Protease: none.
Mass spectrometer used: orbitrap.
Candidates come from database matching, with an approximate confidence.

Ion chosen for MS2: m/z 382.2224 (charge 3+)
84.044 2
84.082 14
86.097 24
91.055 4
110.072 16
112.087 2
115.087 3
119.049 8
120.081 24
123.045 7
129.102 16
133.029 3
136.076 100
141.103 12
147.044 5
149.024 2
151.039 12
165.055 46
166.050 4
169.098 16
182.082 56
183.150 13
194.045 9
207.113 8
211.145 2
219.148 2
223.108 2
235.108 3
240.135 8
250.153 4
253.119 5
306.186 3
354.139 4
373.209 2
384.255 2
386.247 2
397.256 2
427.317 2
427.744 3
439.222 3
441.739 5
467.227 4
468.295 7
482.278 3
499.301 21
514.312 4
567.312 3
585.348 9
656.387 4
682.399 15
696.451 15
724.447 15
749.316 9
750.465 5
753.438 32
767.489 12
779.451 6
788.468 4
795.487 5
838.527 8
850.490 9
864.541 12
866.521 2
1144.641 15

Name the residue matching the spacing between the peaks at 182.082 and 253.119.
Gap 71.037: alanine (A), residue mass 71.037.

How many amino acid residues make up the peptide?
Residues: 10.

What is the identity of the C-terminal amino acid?
Tyrosine, written Y.

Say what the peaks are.
136.076 immonium Y
182.082 y1
86.097 immonium L/I
696.451 a6
724.447 b6
84.082 immonium K-NH3
240.135 int. PAA
253.119 y2
514.312 b4
235.108 y2-H2O
306.186 b5++
112.087 immonium R-NH3
84.044 immonium Q-NH3

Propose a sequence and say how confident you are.
1) RTKQPIPAAY (confidence 99%)